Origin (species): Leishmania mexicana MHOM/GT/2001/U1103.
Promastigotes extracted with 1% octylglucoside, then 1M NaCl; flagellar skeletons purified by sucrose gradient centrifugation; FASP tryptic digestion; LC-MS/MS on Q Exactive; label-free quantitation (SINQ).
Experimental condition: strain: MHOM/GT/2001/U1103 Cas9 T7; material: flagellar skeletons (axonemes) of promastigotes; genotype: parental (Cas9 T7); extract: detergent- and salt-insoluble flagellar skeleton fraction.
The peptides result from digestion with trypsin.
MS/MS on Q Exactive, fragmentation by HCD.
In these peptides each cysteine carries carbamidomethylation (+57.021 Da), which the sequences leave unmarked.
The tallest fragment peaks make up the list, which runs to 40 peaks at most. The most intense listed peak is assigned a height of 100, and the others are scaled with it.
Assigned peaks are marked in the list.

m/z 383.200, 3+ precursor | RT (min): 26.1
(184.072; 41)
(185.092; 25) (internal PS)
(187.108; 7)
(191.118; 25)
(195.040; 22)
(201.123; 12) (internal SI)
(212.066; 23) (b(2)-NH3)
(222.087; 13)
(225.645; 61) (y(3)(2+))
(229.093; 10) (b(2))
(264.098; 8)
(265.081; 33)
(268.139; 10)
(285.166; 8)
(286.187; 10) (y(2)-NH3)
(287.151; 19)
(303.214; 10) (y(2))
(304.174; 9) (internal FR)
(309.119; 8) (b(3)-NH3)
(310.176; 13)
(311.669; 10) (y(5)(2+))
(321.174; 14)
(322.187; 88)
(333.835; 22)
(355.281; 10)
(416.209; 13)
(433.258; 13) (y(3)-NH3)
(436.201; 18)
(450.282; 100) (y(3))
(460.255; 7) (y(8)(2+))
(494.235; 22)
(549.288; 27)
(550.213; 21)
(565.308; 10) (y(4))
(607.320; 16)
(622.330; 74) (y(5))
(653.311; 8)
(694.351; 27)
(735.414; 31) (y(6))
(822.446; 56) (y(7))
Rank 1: NNPSIGDFRK (prob. 0.99)
Modifications: none
Chemical formula: C49H78N16O16
Share of listed intensity explained: 49%
Protein match: Cytochrome c oxidase subunit 10 (LMXM_23_0370, E9AW41)
Location: 71-80
Precursor neutral mass: 1146.578 Da
Residues the ladder does not order: R9-K10